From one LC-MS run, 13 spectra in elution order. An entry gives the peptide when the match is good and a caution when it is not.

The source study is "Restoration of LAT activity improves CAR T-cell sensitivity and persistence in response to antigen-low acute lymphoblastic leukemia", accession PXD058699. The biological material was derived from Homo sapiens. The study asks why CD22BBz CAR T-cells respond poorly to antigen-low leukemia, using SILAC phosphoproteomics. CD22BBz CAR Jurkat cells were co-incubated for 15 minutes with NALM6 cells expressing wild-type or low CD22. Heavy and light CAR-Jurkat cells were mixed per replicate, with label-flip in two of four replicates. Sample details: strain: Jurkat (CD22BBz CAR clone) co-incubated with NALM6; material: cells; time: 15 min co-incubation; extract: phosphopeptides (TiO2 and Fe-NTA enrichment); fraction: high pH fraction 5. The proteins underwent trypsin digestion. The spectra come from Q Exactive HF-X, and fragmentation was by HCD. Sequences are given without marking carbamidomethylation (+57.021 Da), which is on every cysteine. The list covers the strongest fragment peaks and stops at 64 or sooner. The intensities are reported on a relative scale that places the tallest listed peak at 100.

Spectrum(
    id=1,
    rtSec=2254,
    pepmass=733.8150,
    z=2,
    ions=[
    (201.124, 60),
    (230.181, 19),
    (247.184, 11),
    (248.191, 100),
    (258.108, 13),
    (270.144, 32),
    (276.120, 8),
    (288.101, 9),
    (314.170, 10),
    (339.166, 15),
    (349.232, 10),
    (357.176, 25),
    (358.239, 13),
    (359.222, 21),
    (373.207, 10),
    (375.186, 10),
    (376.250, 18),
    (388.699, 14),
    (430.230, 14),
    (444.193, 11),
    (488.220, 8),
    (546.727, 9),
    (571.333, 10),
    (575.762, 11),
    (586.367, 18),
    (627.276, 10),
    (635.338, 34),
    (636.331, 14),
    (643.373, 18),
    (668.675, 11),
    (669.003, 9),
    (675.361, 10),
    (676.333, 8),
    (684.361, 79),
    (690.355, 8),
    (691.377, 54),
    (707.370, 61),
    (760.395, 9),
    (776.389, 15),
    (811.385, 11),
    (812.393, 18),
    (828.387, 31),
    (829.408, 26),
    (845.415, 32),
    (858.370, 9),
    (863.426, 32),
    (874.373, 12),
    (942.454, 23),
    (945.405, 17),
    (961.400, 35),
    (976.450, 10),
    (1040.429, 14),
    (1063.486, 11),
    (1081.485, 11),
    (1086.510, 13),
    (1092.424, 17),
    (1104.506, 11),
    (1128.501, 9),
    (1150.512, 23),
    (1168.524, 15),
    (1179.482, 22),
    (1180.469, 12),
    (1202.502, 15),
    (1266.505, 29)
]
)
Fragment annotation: 201.124 (b2), 230.181 (y2-H2O), 248.191 (y2), 258.108 (internal TSS-H2O), 270.144 (b3-H2O), 276.120 (internal TSS), 357.176 (b4-H2O), 358.239 (y3-H2O), 359.222 (y3-NH3), 375.186 (b4), 376.250 (y3), 388.699 (y7-H3PO4(2+)), 488.220 (b5-H2O), 546.727 (y9(2+)), 643.373 (y6-CH4SO), 707.370 (y6), 776.389 (y7-H3PO4), 863.426 (y8-H3PO4), 874.373 (y7), 961.400 (y8), 1168.524 (y11-H3PO4), 1179.482 (y10), 1202.502 (y11-CH4SO), 1266.505 (y11)
Assignment: VTSSMSS(+79.97)PSM(+15.99)QPK(+4.03), probability 99%

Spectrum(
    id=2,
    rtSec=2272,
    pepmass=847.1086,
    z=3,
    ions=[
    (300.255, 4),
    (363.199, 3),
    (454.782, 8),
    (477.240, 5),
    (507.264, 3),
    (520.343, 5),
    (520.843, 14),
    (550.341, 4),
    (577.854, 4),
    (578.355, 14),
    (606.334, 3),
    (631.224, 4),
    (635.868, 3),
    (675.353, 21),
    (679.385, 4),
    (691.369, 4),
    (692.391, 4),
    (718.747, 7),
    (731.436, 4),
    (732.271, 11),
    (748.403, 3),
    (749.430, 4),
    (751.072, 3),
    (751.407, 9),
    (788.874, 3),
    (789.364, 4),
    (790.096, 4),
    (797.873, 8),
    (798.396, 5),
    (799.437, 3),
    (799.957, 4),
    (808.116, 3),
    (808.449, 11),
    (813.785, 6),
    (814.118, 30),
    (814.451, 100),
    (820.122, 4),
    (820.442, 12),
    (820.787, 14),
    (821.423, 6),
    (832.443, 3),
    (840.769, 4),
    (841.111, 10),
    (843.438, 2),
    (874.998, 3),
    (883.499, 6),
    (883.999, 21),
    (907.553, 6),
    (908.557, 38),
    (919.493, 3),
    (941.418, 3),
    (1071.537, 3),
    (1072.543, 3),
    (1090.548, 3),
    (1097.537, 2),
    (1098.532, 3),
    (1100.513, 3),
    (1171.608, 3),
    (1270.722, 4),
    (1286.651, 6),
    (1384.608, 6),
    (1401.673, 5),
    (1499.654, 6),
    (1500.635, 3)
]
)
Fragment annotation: 454.782 (y7(2+)), 507.264 (b5), 520.843 (y8(2+)), 550.341 (y4), 578.355 (y9(2+)), 606.334 (b6), 635.868 (y10(2+)), 675.353 (b7-H3PO4), 679.385 (y5), 751.407 (y20(3+)), 799.957 (y14(2+)), 814.451 (p-H3PO4(3+)), 841.111 (p-H2O(3+)), 843.438 (b9-H3PO4), 874.998 (y16-H2O(2+)), 883.999 (y16(2+)), 908.557 (y7), 941.418 (b9), 1171.608 (b13-H3PO4), 1270.722 (y10), 1286.651 (b14-H3PO4), 1401.673 (b15-H3PO4), 1499.654 (b15)
Assignment: TADGR(+6.02)VS(+79.97)PAGGTLDDK(+4.03)PK(+4.03)EQLQR(+6.02), probability 90%

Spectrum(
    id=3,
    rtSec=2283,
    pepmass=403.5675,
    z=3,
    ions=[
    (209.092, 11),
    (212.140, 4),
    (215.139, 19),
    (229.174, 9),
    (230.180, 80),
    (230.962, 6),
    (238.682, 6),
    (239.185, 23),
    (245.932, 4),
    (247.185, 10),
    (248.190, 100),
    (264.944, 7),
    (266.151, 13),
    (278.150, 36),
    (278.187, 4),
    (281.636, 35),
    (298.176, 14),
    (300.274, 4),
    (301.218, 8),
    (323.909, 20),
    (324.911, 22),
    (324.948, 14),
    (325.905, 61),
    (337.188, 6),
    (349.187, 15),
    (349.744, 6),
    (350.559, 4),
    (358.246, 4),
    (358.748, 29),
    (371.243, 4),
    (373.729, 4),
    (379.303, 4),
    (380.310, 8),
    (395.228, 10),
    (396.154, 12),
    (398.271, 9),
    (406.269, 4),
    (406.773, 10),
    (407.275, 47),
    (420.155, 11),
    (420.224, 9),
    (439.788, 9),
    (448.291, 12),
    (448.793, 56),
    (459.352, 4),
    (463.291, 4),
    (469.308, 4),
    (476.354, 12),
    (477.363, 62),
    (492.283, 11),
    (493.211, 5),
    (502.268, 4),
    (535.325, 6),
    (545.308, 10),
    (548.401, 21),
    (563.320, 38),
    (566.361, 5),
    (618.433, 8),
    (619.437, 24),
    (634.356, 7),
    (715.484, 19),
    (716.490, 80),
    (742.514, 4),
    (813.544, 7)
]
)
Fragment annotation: 215.139 (b2), 230.180 (y2-H2O), 239.185 (y4(2+)), 248.190 (y2), 266.151 (internal PPA), 298.176 (b3-H3PO4), 301.218 (internal APK(+4.03)), 337.188 (internal PPAA), 358.748 (y7(2+)), 380.310 (y3), 395.228 (b4-H3PO4), 396.154 (b3), 398.271 (internal APK(+4.03)P), 407.275 (y8(2+)), 448.793 (y9-H3PO4(2+)), 459.352 (y4-H2O), 469.308 (internal PAAPK(+4.03)), 477.363 (y4), 492.283 (b5-H3PO4), 493.211 (b4), 548.401 (y5), 563.320 (b6-H3PO4), 566.361 (internal PPAAPK(+4.03)), 619.437 (y6), 634.356 (b7-H3PO4), 716.490 (y7), 813.544 (y8)
Assignment: TIT(+79.97)PPAAPK(+4.03)PK(+4.03), probability 98%

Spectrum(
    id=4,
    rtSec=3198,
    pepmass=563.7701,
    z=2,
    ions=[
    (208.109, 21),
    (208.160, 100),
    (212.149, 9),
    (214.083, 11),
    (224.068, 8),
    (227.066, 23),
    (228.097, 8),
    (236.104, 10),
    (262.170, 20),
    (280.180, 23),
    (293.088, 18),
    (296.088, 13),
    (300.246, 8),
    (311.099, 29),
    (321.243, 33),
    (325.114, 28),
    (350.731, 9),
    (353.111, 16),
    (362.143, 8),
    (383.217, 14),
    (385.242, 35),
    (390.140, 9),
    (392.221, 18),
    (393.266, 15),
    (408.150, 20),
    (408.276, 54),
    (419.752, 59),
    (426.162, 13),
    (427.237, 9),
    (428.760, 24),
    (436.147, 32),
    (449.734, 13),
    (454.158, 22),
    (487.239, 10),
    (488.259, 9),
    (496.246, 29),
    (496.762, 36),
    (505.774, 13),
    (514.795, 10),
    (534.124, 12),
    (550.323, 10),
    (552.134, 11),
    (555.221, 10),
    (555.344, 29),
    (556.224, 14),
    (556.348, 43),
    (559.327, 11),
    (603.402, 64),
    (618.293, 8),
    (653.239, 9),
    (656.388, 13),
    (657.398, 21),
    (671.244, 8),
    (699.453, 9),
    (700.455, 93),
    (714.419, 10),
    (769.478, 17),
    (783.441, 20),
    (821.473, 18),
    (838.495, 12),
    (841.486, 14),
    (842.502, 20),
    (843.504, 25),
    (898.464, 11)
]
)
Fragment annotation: 262.170 (y2-H2O), 280.180 (y2), 350.731 (y6(2+)), 385.242 (y7-H3PO4(2+)), 393.266 (y3), 426.162 (b5-H3PO4), 428.760 (y8-H3PO4(2+)), 550.323 (internal PPLLE), 603.402 (y5), 700.455 (y6), 769.478 (y7-H3PO4)
Assignment: DGSS(+79.97)PPLLEK(+4.03), probability 98%

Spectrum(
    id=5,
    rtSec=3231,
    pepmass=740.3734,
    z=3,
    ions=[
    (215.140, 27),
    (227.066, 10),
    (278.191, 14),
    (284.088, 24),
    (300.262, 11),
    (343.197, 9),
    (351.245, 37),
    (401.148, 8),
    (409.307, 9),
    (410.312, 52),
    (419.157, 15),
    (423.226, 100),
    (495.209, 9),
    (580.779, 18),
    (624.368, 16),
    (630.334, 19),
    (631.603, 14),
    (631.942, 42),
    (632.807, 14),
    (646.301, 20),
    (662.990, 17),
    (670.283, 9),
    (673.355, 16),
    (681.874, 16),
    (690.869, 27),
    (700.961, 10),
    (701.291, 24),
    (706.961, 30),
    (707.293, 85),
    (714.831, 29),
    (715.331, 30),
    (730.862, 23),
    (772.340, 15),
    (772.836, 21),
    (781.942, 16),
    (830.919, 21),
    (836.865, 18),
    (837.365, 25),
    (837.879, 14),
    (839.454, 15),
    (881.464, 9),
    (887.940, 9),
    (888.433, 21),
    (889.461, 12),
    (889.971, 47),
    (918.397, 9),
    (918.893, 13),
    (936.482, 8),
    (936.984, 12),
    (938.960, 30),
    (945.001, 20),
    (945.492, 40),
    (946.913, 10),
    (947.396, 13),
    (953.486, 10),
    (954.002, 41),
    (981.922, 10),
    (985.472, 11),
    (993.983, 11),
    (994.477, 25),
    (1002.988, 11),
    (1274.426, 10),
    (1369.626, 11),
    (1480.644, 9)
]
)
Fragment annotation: 215.140 (b2), 343.197 (b3), 410.312 (y3), 624.368 (y10-H3PO4(2+)), 646.301 (b6), 673.355 (y10(2+)), 681.874 (y11-H3PO4(2+)), 730.862 (y11(2+)), 781.942 (y13-H3PO4(2+)), 830.919 (y13(2+)), 839.454 (y14-H3PO4(2+)), 888.433 (y14(2+)), 889.971 (y15-H3PO4(2+)), 938.960 (y15(2+)), 954.002 (y16-H3PO4(2+)), 993.983 (y16-H2O(2+)), 994.477 (y16-NH3(2+)), 1002.988 (y16(2+))
Assignment: TLQTDSIDSFETQR(+6.02)T(+79.97)PR(+6.02)K(+4.03), probability 80% or TLQTDSIDS(+79.97)FETQR(+6.02)TPR(+6.02)K(+4.03), probability 10%
The fragments leave the site open.

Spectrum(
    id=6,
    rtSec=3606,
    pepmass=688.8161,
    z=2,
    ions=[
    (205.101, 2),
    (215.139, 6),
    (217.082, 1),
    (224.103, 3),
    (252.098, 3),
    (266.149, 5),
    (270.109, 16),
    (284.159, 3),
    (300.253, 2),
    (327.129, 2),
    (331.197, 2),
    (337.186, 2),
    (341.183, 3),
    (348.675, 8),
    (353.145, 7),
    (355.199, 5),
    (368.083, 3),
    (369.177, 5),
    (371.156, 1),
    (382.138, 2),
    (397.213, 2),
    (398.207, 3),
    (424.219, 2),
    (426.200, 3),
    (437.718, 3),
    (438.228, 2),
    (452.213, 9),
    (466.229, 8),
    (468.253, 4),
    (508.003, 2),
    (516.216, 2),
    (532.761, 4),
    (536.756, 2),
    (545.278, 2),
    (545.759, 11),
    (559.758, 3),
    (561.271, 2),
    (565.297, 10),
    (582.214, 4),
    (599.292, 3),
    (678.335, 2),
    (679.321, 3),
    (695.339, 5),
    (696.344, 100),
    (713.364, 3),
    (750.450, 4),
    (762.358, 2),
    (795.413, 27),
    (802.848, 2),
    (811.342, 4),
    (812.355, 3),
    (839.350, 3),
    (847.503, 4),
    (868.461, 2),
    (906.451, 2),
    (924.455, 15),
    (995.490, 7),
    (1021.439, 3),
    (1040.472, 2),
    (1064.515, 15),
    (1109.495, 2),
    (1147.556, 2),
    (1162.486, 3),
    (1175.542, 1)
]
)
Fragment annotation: 215.139 (b2), 217.082 (internal TD), 284.159 (b3-H3PO4), 348.675 (y6(2+)), 355.199 (b4-H3PO4), 368.083 (internal S(+79.97)AE), 382.138 (b3), 397.213 (y3), 398.207 (y7(2+)), 468.253 (y4), 532.761 (y10-H3PO4(2+)), 582.214 (b5), 599.292 (y5), 678.335 (y6-H2O), 679.321 (y6-NH3), 696.344 (y6), 795.413 (y7), 906.451 (y8-H2O), 924.455 (y8), 995.490 (y9), 1064.515 (y10-H3PO4), 1162.486 (y10)
Assignment: LTS(+79.97)AEVPMATDR(+6.02), probability 99%

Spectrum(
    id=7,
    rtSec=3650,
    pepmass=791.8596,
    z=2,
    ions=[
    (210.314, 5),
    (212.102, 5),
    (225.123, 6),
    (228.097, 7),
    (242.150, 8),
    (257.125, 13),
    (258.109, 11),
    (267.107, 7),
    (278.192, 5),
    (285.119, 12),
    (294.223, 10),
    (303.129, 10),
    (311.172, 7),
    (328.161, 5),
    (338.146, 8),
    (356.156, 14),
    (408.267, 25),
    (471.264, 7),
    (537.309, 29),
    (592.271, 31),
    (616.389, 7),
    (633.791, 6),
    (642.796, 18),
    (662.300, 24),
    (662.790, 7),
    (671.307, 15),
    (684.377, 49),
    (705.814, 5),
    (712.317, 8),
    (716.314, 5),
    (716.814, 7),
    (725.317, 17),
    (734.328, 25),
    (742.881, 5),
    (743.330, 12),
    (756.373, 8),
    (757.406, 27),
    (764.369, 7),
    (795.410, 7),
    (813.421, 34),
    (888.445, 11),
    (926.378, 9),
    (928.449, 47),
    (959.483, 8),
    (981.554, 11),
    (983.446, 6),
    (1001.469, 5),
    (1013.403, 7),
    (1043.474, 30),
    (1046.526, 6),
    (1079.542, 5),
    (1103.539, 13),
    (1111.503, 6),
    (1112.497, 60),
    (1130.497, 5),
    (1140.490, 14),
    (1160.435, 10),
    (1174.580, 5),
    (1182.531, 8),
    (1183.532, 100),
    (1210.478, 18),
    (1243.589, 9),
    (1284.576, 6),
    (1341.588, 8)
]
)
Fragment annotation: 225.123 (b2-NH3), 242.150 (b2), 311.172 (b3-H3PO4), 742.881 (p-H3PO4(2+)), 757.406 (y7), 888.445 (y8), 959.483 (y9), 1046.526 (y10), 1103.539 (y11), 1174.580 (y12), 1243.589 (y13-H3PO4), 1341.588 (y13)
Assignment: LQS(+79.97)AGSAMPTSSSFK(+4.03), probability 90%

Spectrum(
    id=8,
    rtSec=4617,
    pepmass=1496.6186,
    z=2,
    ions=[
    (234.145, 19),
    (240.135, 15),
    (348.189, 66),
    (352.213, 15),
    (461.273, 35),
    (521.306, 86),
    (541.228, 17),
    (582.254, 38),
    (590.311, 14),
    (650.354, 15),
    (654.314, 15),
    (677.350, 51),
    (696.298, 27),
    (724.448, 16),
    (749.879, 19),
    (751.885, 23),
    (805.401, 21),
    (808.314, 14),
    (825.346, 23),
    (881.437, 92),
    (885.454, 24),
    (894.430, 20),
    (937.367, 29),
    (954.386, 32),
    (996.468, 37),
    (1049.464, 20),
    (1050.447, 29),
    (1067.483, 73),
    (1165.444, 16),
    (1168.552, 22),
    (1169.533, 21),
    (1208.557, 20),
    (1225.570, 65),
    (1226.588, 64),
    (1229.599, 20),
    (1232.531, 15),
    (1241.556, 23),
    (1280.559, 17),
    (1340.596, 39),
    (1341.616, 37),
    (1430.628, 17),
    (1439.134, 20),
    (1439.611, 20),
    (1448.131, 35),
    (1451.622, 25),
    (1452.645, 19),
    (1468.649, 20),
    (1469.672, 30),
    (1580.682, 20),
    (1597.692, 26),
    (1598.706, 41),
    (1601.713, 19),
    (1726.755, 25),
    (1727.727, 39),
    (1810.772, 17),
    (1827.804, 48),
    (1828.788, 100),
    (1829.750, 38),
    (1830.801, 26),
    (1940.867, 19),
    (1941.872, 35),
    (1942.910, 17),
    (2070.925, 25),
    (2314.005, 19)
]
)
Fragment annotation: 234.145 (y2), 348.189 (y3), 461.273 (y4), 541.228 (internal PANEE), 582.254 (b7-H3PO4), 590.311 (y5), 654.314 (internal PANEEI), 677.350 (y6), 696.298 (b8-H3PO4), 825.346 (b9-H3PO4), 881.437 (y8), 954.386 (b10-H3PO4), 996.468 (y9), 1165.444 (b11), 1168.552 (y11), 1208.557 (y12-NH3), 1225.570 (y12)
Assignment: GES(+79.97)ASPANEEITEEQNGTAN(+0.98)GFSEINSK selected as M+1, probability 90%

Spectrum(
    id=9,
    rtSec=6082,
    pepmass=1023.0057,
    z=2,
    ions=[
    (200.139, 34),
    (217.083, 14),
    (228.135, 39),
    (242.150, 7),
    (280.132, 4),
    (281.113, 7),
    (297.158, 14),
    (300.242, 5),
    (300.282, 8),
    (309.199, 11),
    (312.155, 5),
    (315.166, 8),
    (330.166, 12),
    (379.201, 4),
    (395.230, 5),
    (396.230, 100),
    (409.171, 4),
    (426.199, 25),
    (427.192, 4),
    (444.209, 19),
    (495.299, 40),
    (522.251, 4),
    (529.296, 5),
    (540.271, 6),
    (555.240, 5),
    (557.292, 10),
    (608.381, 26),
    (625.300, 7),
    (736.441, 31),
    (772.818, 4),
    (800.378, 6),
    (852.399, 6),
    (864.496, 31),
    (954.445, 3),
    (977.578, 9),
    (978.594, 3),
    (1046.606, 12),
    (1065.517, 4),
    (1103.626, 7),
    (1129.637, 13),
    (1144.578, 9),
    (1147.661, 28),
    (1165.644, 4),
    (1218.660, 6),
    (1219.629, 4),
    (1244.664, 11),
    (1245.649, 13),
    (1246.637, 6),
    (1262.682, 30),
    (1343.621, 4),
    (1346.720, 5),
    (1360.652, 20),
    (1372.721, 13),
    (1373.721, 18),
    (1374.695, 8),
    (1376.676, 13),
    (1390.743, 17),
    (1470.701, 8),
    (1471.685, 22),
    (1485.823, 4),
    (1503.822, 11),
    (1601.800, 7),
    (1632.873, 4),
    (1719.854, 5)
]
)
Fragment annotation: 200.139 (a2), 217.083 (internal SE), 228.135 (b2), 242.150 (internal LQ), 297.158 (b3-H2O), 309.199 (y2), 312.155 (internal LSE-H2O), 315.166 (b3), 330.166 (internal LSE), 379.201 (y3-NH3), 396.230 (y3), 426.199 (b4-H2O), 444.209 (b4), 495.299 (y4), 529.296 (a5), 540.271 (b5-NH3), 557.292 (b5), 608.381 (y5), 736.441 (y6), 800.378 (b7), 864.496 (y7), 977.578 (y8), 1046.606 (y9-H3PO4), 1144.578 (y9), 1147.661 (y10-H3PO4), 1262.682 (y11-H3PO4), 1343.621 (y11-NH3), 1360.652 (y11), 1390.743 (y12-H3PO4), 1470.701 (y12-H2O), 1471.685 (y12-NH3), 1503.822 (y13-H3PO4), 1601.800 (y13), 1632.873 (y14-H3PO4)
Assignment: NLSELQDTS(+79.97)LQQLVSQR(+6.02), probability 98%

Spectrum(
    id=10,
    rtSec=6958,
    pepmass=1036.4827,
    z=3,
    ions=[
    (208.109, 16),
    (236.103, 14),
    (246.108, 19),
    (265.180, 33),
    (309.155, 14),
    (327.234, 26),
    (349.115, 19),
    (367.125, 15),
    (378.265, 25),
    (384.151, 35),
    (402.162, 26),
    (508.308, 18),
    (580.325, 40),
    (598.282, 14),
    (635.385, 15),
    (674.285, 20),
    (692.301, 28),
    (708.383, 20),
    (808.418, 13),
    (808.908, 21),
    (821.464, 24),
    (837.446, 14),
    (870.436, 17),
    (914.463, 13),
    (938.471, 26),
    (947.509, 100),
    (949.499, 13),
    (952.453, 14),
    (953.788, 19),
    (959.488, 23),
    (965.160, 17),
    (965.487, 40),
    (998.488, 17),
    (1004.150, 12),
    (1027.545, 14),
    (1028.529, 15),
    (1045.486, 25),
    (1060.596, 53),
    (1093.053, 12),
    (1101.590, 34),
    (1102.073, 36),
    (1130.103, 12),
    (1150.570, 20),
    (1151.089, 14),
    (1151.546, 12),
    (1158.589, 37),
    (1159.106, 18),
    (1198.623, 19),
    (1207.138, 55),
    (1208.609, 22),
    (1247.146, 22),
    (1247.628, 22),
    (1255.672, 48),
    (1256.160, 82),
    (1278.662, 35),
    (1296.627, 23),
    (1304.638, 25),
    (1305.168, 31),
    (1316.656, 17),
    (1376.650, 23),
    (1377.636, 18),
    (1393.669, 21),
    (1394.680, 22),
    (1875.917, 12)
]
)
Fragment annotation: 246.108 (b3), 265.180 (y2), 309.155 (internal PPGG), 327.234 (internal PPK(+4.03)), 378.265 (y3), 402.162 (b5-H3PO4), 580.325 (y5), 598.282 (internal PGSQLD), 708.383 (y6), 821.464 (y7), 938.471 (y18-H3PO4(2+)), 947.509 (y9-H3PO4), 1045.486 (y9), 1060.596 (y10-H3PO4), 1093.053 (y20-H2O(2+)), 1101.590 (y21-H3PO4(2+)), 1130.103 (y22-H3PO4(2+)), 1150.570 (y21(2+)), 1151.546 (b24-H3PO4(2+)), 1207.138 (y24-H3PO4(2+)), 1247.628 (y24-NH3(2+)), 1255.672 (y25-H3PO4(2+)), 1278.662 (y12-H3PO4), 1304.638 (y25(2+)), 1376.650 (y12), 1875.917 (y18-H3PO4)
Assignment: TGSSS(+79.97)PPGGPPK(+4.03)PGSQLDSMLGS(+79.97)LQSDLNK(+4.03), probability 80% or TGSS(+79.97)SPPGGPPK(+4.03)PGSQLDSMLGS(+79.97)LQSDLNK(+4.03), probability 15%
The fragments leave the site open.

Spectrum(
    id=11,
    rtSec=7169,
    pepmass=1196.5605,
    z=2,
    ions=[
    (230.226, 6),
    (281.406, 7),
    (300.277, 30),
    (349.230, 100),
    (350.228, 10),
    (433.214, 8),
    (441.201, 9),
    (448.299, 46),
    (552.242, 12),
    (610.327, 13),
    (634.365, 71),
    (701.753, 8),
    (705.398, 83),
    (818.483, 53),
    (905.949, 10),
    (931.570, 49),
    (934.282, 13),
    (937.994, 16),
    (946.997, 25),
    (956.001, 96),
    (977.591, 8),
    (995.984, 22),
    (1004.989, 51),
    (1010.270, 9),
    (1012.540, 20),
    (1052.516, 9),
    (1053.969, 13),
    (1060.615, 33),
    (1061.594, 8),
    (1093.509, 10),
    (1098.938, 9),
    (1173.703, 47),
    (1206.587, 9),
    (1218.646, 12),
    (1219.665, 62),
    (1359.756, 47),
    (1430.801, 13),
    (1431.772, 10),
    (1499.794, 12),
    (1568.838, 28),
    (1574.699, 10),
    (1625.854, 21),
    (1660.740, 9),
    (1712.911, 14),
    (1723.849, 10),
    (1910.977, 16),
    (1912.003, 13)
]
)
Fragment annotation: 349.230 (y3), 448.299 (y4), 610.327 (b7-H3PO4), 634.365 (y6), 705.398 (y7), 818.483 (y8), 905.949 (y18-H3PO4(2+)), 931.570 (y9), 1004.989 (y20-H3PO4(2+)), 1053.969 (y20(2+)), 1060.615 (y10), 1173.703 (y11), 1359.756 (y13), 1430.801 (y14), 1723.849 (y17-H2O)
Assignment: TALPTS(+79.97)GSS(+79.97)AGELELLAGEVPAR(+6.02), probability 35% or TALPTS(+79.97)GS(+79.97)SAGELELLAGEVPAR(+6.02), probability 25% or TALPTSGS(+79.97)S(+79.97)AGELELLAGEVPAR(+6.02), probability 20% or TALPT(+79.97)SGSS(+79.97)AGELELLAGEVPAR(+6.02), probability 10%
The fragments leave the site open.

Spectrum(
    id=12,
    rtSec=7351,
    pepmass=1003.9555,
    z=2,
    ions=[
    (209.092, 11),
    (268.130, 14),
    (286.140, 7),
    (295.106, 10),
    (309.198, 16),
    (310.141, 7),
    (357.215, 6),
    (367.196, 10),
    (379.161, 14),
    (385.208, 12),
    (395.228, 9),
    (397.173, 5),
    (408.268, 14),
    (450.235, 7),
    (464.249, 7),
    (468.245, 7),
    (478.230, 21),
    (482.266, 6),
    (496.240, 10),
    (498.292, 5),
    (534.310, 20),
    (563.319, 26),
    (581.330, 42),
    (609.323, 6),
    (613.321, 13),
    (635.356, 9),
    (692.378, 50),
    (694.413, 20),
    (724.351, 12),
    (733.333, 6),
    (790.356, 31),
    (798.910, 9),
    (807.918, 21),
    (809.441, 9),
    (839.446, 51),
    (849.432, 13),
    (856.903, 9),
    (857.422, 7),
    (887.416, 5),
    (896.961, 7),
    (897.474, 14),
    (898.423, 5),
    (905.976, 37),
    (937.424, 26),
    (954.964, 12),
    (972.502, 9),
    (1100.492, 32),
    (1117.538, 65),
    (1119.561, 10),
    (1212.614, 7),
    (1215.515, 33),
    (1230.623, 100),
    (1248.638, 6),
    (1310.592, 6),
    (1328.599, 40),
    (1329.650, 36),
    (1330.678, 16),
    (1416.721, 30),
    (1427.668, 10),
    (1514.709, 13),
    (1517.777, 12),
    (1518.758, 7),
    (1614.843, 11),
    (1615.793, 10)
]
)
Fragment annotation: 268.130 (internal PTS-H2O), 286.140 (internal PTS), 295.106 (b2), 309.198 (y2), 385.208 (internal PTSV), 395.228 (b4-H3PO4), 408.268 (y3), 482.266 (b5-H3PO4), 498.292 (internal PTSVL), 534.310 (y5-H3PO4), 581.330 (b6-H3PO4), 613.321 (internal PTSVLD), 635.356 (y6-H3PO4), 692.378 (y7-H3PO4), 694.413 (b7-H3PO4), 733.333 (y6), 790.356 (y7), 807.918 (y15-H3PO4(2+)), 809.441 (b8-H3PO4), 839.446 (y8-H3PO4), 856.903 (y15(2+)), 898.423 (y16-H3PO4(2+)), 937.424 (y8), 954.964 (p-H3PO4(2+)), 972.502 (b9-H3PO4), 1100.492 (y9), 1117.538 (y10-H3PO4), 1215.515 (y10), 1230.623 (y11-H3PO4), 1310.592 (y11-H2O), 1328.599 (y11), 1416.721 (y13-H3PO4), 1427.668 (y12), 1514.709 (y13), 1517.777 (y14-H3PO4)
Assignment: LT(+79.97)PTSVLDYFGTGS(+79.97)VQR(+6.02), probability 95%

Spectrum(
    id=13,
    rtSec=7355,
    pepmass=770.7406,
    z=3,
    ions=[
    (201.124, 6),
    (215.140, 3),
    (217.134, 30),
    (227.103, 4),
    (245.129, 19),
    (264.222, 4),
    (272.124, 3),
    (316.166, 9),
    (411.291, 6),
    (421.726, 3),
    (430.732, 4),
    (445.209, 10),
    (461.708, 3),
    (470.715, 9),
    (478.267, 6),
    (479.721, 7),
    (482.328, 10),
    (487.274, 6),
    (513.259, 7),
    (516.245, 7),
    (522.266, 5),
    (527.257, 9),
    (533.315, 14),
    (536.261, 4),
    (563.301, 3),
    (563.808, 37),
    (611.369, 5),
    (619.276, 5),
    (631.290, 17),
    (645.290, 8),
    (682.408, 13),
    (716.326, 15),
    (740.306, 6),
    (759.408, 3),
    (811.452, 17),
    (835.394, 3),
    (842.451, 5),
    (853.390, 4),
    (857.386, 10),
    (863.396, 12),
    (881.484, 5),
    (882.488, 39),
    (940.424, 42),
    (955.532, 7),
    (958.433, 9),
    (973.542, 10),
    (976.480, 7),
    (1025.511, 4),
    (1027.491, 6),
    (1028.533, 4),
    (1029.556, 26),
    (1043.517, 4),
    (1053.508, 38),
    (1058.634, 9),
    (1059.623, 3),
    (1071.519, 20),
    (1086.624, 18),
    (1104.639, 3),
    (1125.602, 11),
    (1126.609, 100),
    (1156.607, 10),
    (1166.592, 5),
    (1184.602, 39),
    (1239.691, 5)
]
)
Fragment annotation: 201.124 (b2), 215.140 (internal TL), 217.134 (internal PF-CO), 227.103 (internal PE), 245.129 (internal PF), 264.222 (y2), 272.124 (internal AEA), 316.166 (internal PFA), 411.291 (y3), 430.732 (b8-H3PO4(2+)), 445.209 (internal PFAE), 470.715 (b8-H2O(2+)), 479.721 (b8(2+)), 482.328 (y4), 487.274 (b9-H3PO4(2+)), 516.245 (internal PFAEA), 527.257 (b9-H2O(2+)), 533.315 (b5-H3PO4), 536.261 (b9(2+)), 563.808 (y10(2+)), 611.369 (y5), 631.290 (b5), 645.290 (internal PFAEAE), 682.408 (y6), 759.408 (b7-H3PO4), 811.452 (y7), 857.386 (b7), 882.488 (y8), 940.424 (b8-H2O), 958.433 (b8), 973.542 (b9-H3PO4), 1029.556 (y9), 1043.517 (a9), 1053.508 (b9-H2O), 1071.519 (b9), 1086.624 (b10-H3PO4), 1126.609 (y10), 1156.607 (a10), 1166.592 (b10-H2O), 1184.602 (b10), 1239.691 (y11)
Assignment: SLS(+79.97)R(+6.02)TPETLLPFAEAEAFLK(+4.03), probability 50% or SLSR(+6.02)T(+79.97)PETLLPFAEAEAFLK(+4.03), probability 45%
The fragments leave the site open.